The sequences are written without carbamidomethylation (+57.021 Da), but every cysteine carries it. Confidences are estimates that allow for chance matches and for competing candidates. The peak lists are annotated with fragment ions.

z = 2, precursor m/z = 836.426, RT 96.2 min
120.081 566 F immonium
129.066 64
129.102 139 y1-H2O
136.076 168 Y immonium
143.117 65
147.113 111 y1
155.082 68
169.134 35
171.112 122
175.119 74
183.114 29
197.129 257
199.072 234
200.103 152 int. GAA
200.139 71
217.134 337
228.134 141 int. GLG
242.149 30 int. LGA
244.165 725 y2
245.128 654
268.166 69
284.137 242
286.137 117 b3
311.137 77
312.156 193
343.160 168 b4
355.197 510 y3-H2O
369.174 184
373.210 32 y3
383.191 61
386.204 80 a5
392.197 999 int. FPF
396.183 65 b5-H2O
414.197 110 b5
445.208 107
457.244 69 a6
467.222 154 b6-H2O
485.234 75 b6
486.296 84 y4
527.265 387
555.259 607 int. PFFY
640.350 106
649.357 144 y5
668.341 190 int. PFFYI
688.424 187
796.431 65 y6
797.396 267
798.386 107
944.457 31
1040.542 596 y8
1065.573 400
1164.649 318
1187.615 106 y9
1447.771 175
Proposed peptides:
1. DGLGAAFPFFYIEPK	secure, 99%
Monoisotopic mass: 1670.8344 Da
Matched intensity: 56%
Bonds covered: 11 of 14
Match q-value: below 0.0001
Observed mass: 1670.837 Da
Order not shown by the fragments: D1-L3, P8-F9

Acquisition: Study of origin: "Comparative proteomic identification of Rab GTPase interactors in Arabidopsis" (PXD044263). The sample under study is from Arabidopsis thaliana. Sample details: strain: Col-0; material: roots; treatment: naphthyl acetic acid; dose: 5 µM; time: 3 days after treatment (17 days growth); medium: 0.3x Murashige and Skoog, 1% sucrose, liquid; extract: anti-GFP co-immunoprecipitation of crosslinked microsomes. The protease here was trypsin. Tandem mass spectra were obtained on Q Exactive.